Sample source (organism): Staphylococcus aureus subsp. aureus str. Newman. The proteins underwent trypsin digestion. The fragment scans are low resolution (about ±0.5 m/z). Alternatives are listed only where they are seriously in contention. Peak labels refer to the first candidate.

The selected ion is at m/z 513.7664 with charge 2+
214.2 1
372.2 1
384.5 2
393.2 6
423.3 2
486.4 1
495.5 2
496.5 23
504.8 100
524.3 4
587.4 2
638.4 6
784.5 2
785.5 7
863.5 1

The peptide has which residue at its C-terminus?
Lysine, i.e. K.

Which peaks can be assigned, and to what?
214.2: a2; 372.2: b3-NH3; 384.5: y6-H2O++; 393.2: y6++; 423.3: y3; 504.8: prec-H2O++; 524.3: y4; 587.4: b5-NH3; 638.4: y5; 785.5: y6; 863.5: b7-NH3

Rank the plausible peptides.
QIFNTFEK, secure

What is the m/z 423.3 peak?
It is y3 at m/z 423.3: the last 3 residues (FEK), charge 1+.